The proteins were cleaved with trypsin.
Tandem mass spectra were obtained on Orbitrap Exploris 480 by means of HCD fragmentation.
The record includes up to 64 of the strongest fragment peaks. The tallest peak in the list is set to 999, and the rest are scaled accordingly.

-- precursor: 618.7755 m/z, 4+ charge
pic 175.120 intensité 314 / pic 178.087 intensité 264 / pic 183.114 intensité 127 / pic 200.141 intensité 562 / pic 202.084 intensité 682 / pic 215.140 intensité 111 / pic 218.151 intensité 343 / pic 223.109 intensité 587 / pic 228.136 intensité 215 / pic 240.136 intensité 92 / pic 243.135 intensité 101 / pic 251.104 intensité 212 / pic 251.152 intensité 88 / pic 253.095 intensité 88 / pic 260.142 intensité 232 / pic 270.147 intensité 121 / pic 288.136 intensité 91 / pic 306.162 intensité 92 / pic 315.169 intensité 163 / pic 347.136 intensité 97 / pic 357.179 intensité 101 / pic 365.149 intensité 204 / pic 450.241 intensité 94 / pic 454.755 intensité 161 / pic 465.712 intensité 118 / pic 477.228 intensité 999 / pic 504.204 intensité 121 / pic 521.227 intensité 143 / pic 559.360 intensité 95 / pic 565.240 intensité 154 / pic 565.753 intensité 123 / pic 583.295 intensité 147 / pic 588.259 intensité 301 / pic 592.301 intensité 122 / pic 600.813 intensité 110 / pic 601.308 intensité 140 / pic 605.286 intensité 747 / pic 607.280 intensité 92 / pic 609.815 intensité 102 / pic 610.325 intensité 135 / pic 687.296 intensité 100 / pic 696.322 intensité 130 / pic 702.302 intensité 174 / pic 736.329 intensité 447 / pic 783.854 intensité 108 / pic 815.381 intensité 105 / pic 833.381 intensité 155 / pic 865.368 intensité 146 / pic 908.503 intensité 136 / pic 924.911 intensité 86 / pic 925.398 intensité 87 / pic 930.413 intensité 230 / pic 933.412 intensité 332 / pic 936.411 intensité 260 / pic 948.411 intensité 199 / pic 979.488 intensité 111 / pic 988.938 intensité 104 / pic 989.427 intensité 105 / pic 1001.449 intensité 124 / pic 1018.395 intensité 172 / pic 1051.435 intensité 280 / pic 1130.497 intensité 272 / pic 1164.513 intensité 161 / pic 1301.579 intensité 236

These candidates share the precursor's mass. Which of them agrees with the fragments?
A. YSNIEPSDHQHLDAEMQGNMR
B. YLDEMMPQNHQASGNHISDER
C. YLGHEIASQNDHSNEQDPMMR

A, peptide YSNIEPSDHQHLDAEMQGNMR. Counting the matched b and y ions gives 15 for A, 3 for B and 4 for C.

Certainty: 99%
Ion assignments: 175.120: y1; 200.141: internal NI-CO; 202.084: internal SN; 215.140: internal IE-CO; 223.109: a2; 228.136: internal NI; 243.135: internal IE; 251.104: b2; 251.152: internal HL; 253.095: internal DH; 306.162: y2; 315.169: internal SNI; 347.136: b3-H2O; 357.179: internal NIE; 365.149: b3; 477.228: y4; 565.240: internal PSDHQ; 588.259: y5-NH3; 605.286: y5; 607.280: b5; 702.302: internal PSDHQH; 736.329: y6; 783.854: y13++; 865.368: y7; 925.398: b16-H2O++; 933.412: y16++; 936.411: y8; 989.427: b17-H2O++; 1051.435: y9; 1164.513: y10; 1301.579: y11